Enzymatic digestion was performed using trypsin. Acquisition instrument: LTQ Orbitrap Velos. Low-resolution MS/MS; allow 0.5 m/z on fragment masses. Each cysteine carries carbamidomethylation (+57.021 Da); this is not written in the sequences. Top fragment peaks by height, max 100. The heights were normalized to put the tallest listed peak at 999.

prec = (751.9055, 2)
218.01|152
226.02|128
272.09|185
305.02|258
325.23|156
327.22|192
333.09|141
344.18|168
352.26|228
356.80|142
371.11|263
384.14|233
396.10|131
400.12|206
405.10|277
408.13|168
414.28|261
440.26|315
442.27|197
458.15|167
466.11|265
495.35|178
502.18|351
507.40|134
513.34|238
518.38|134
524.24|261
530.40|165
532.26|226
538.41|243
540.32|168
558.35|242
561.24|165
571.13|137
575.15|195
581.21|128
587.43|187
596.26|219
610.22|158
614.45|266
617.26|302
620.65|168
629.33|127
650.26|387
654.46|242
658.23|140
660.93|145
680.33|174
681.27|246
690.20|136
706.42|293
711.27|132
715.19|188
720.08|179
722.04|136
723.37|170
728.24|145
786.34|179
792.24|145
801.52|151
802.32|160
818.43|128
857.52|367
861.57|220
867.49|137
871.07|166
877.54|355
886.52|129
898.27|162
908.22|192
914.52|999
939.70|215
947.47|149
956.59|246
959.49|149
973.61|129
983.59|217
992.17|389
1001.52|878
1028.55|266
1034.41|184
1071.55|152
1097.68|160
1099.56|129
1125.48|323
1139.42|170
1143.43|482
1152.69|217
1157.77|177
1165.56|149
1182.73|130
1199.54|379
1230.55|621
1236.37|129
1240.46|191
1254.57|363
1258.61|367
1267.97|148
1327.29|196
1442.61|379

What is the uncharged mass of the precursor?
1501.796 Da, calculated as (m/z − 1.00728) × 2.

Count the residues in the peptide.
Residues: 16.

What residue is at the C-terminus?
Arginine, symbol R.

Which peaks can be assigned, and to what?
{"y2": 272.09, "y3-18": 325.23, "b4-18": 371.11, "y4": 442.27, "y5-18": 495.35, "b5": 502.18, "y5": 513.34, "a6": 561.24, "y6": 614.45, "b9": 818.43, "y9": 857.52, "y10": 914.52, "y11": 1001.52, "y14": 1258.61}

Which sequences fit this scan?
- FPGSLSGTAATAVAPR - almost certain, 99%

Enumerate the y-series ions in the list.
y2, y4, y5, y6, y9, y10, y11 and y14.

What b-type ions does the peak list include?
b5 and b9.